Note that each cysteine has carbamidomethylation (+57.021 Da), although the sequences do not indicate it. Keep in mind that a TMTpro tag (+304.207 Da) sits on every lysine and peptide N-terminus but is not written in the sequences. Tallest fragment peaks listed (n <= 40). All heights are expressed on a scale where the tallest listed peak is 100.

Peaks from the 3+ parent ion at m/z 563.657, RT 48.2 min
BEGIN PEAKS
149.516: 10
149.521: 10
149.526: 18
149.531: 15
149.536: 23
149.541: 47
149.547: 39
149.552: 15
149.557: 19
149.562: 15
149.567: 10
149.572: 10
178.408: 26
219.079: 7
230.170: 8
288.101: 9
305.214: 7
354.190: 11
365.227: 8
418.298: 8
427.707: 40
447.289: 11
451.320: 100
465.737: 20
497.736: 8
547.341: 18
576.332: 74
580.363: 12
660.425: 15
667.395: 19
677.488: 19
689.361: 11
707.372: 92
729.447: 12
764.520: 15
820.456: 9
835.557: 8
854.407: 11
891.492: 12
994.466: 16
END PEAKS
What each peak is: 219.079 [internal M(ox)A]; 305.214 [tag ion]; 447.289 [b_2]; 451.320 [y_1]; 576.332 [b_3]; 677.488 [y_3]; 689.361 [b_4-H2O]; 707.372 [b_4]; 764.520 [y_4]; 835.557 [y_5]; 854.407 [b_5]; 994.466 [b_7-H2O]
Rank 1: AAEMM(ox)ASLLK, 99%
PTMs: oxidation on M5 | Chemical formula: C61[13C]14H131N13[15N]4O21S2 | Theoretical neutral mass: 1687.9498 Da | Share of listed intensity explained: 44% | From protein: Kinesin-1 heavy chain (KIF5B, P33176) | Organism: Homo sapiens | Order not fixed by the main ion series: A1-A2

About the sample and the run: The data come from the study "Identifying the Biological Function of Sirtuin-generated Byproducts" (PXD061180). Sample: Homo sapiens. Conditions of this sample: strain: HCT116; material: cell lysate; extract: soluble fraction after 48-58 °C heat gradient; multiplexed treatments: water control, O-acetyl-ADP-ribose, ADP-ribose, nicotinamide, NAD, AMP (1 mM each). Peptides were produced with trypsin as the protease. Mass spectrometer: Orbitrap Fusion Lumos. Fragmentation method: HCD.